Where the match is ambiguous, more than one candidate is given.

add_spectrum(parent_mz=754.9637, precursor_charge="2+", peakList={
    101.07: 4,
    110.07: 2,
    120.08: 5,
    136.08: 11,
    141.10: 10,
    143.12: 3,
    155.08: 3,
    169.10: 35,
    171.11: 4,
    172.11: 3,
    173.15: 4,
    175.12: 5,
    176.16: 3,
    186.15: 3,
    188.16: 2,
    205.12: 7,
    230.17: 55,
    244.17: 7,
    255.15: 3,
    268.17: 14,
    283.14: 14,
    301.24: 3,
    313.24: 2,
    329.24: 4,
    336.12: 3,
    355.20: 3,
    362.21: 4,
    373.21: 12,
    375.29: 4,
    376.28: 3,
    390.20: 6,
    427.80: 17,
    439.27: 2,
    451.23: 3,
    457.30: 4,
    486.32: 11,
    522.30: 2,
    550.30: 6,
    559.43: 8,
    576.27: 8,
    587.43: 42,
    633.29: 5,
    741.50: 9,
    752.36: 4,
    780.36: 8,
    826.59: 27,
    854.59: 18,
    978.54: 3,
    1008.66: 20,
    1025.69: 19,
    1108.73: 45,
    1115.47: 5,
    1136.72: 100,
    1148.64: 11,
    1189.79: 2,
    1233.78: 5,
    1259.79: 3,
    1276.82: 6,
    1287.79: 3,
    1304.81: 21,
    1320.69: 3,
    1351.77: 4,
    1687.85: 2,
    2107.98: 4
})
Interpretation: (tmt)-K(tmt)PGLPGQPAVS, 0.99
Modifications: a TMT 6/10/11-plex tag on the N-terminus and a TMT 6/10/11-plex tag on K1; Molecular formula: C63[13C]8H119N15[15N]2O18; Calculated mass: 1507.9128 Da; Precursor error: +0.0 ppm; Share of listed intensity explained: 63%; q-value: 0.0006; Protein match: Serine--tRNA ligase, mitochondrial (SARS2, Q9NP81); Species: Homo sapiens; Order taken from the database: P2-G3, P5-G6, V10-S11
Matched peaks: 205.12 [y2] | 373.21 [y4] | 587.43 [b1] | 741.50 [b3] | 854.59 [b4] | 1008.66 [b6] | 1136.72 [b7] | 1233.78 [b8] | 1304.81 [b9] | 355.20 [y4-H2O] | 1287.79 [b9-NH3] | 559.43 [a1] | 826.59 [a4] | 1108.73 [a7] | 1276.82 [a9] | 268.17 [PGL internal] | 283.14 [PGQ internal] | 451.23 [PGQPA internal] | 550.30 [PGLPGQ internal] | 101.07 [imm Q] | 230.17 [intact tag]

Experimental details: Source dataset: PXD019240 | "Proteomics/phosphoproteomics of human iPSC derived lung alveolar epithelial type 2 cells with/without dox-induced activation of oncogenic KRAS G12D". Source organism: Homo sapiens. Human iPSC-derived alveolar epithelial type 2 cells (iAEC2s) engineered with a doxycycline-inducible oncogenic KRAS G12D cassette were used to model the earliest events of lung adenocarcinoma initiation. Dox-exposed and vehicle-exposed cells were compared by TMT-labelled deep proteomics and phosphoproteomics; all eight samples were pooled in one TMT set, so every run holds both conditions. Recorded for this sample: strain: iPSC line with NKX2-1 GFP and SFTPC tdTomato reporters; material: iPSC-derived alveolar epithelial type 2 cells; genotype: doxycycline-inducible KRAS G12D in AAVS1; extract: whole proteome; tmt mix: doxycycline vs vehicle. Proteins were proteolysed with trypsin. Instrument = Q Exactive HF-X. Note that fragments of known charge are reported as if singly charged.